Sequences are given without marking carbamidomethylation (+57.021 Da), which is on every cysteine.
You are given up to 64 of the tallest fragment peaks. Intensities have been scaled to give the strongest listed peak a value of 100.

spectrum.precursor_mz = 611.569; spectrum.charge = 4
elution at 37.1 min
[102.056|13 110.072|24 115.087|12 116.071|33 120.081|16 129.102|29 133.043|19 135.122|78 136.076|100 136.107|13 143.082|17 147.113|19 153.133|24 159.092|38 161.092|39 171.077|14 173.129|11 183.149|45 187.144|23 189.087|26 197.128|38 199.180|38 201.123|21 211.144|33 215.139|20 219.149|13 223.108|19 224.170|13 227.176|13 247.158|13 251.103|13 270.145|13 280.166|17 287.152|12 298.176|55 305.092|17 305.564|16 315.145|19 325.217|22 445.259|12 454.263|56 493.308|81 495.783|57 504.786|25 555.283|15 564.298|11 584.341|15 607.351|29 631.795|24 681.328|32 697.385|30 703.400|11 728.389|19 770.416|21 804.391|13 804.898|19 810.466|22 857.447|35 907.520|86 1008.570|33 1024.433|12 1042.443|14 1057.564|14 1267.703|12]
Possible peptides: {"TSEANHDSSLK(+6.02)PLSISYNPATAK(+6.02)": 0.99}
Mods: a heavy SILAC label on K11 and a heavy SILAC label on K23
Cleavages seen: 11 of 22
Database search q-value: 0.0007
Source protein: Carbonic anhydrase 1 (Ca1, P13634)
Order taken from the database: T1-S2, E3-L10, P12-L13, S14-I15, P19-A20
Marked peaks: Imm-E 102.056, Imm-H 110.072, y1-H2O 135.122, Imm-Y 136.076, y1-NH3 136.107, y1 153.133, a2 161.092, b2-H2O 171.077, b2 189.087, y2 224.170, y5²⁺ 247.158, internal PAT 270.145, internal PLS-H2O 280.166, internal PLS 298.176, y3 325.217, y5 493.308, y6 607.351, y7 770.416, y8 857.447, b10-H2O 1024.433, b10 1042.443, y10 1057.564, y12 1267.703

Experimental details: Taxonomy: Mus musculus. Recorded for this sample: treatment: pulsed SILAC heavy lysine diet. Digestion enzyme: trypsin. Acquired with HCD fragmentation.